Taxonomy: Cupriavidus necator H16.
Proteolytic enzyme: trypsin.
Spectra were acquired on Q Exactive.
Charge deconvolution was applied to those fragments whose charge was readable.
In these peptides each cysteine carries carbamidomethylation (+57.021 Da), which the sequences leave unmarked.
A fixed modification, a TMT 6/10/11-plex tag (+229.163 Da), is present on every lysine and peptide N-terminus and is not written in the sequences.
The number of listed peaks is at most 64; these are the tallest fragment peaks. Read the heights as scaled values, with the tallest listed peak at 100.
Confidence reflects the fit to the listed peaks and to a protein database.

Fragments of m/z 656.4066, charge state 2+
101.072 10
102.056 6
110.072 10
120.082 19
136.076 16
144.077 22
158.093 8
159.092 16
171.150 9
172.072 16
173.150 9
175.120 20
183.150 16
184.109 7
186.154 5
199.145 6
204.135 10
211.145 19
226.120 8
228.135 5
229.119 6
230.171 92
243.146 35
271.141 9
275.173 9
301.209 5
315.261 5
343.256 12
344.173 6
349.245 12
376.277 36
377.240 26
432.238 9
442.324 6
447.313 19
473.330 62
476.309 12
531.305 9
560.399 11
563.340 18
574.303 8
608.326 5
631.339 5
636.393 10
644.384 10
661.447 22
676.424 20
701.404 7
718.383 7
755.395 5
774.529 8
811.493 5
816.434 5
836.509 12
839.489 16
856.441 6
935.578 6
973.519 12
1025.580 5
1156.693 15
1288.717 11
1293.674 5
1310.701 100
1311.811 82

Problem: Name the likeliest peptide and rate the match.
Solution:
- FVSLYPK: near certain

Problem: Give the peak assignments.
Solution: [(230.17, "whole tag"), (1311.81, "precursor"), (473.33, "y2"), (376.28, "y1"), (377.24, "b1"), (676.42, "b4"), (120.08, "imm(F)"), (563.34, "b3"), (839.49, "b5"), (136.08, "imm(Y)"), (476.31, "b2"), (349.25, "a1"), (836.51, "y5"), (636.39, "y3"), (935.58, "y6"), (811.49, "a5")]

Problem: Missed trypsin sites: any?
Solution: No missed cleavages.

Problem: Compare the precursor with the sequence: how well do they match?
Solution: Expected m/z 656.4075; deviation -1.3 ppm.